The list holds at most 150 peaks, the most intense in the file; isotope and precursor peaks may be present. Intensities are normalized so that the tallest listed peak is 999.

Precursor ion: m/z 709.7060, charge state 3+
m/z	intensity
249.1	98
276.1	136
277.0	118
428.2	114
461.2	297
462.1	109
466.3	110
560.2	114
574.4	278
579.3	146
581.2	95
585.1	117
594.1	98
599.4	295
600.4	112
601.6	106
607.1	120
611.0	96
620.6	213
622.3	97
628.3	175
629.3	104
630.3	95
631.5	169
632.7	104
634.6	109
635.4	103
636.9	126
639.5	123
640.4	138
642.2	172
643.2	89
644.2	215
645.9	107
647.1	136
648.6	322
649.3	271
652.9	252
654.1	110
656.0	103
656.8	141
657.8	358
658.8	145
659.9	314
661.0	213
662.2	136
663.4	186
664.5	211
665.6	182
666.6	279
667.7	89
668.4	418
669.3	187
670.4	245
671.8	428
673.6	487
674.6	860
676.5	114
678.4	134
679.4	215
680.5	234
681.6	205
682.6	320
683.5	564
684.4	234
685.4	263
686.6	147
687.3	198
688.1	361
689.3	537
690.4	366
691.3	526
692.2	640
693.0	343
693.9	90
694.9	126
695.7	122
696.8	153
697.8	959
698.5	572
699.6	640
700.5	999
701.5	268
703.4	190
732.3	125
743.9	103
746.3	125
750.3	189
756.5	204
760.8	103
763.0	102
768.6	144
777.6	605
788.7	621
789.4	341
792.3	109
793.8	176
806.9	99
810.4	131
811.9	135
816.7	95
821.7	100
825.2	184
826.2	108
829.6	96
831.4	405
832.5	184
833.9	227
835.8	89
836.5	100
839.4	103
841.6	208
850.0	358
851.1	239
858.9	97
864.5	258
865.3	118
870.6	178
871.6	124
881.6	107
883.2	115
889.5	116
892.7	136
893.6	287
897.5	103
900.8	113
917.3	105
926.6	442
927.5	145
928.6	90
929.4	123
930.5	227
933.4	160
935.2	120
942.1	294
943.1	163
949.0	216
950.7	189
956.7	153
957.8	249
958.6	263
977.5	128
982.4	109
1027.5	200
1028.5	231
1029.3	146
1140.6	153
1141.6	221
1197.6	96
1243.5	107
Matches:
#1 VLTGDLVGDAQQVQELNATR | very likely, 90%
PTMs: none | Molecular formula: C89H151N27O33 | Precursor error: -0.3 ppm | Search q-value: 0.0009 | Neutral mass: 2126.096 Da | Stretches of unproven order: V1-D5, L6-V7, G8-D9, N17-A18, T19-R20
What each peak is: 276.1 (y(2)), 461.2 (y(4)), 462.1 (y(4) iso1), 574.4 (y(5)), 594.1 (y(10)^2), 599.4 (b(6) or b(12)^2), 698.5 (b(7)), 703.4 (y(6)), 777.6 (b(15)^2), 821.7 (y(15)^2), 831.4 (y(7)), 832.5 (y(7) iso1), 833.9 (b(16)^2), 870.6 (b(9)), 871.6 (b(9) iso1), 926.6 (b(18)^2), 930.5 (y(8)), 1197.6 (b(12))

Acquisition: The digest was prepared with trypsin. Precursors were fragmented using CID. MS2 resolution: low (0.5 m/z tolerance).